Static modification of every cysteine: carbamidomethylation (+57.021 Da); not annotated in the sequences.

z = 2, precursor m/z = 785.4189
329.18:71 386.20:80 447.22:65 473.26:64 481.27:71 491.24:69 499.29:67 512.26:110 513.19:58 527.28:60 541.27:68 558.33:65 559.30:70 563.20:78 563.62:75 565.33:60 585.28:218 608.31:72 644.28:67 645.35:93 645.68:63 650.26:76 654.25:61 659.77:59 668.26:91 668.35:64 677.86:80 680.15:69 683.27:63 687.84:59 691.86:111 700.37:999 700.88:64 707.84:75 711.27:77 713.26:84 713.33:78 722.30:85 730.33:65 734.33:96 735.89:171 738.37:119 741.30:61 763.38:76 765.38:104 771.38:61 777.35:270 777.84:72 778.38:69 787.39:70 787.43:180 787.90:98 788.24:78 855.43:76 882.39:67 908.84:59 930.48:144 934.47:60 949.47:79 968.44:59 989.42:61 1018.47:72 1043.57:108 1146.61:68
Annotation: 700.37 y13++ | 585.28 internal PSATLD | 735.89 y14++ | 930.48 y8 | 691.86 y13-NH3++ | 1043.57 y9 | 645.35 y5 | 386.20 y3-H2O | 499.29 a6 | 527.28 b6
Top candidate: VAPSATLDIGLQQEK
Confidence: more likely than not
Observed mass: 1568.823 Da

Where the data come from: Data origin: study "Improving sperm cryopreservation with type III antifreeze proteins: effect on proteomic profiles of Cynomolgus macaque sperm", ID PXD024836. Conditions of this sample: organism: Macaca fascicularis; material: sperm. The protease here was trypsin. Acquisition was done on timsTOF Pro.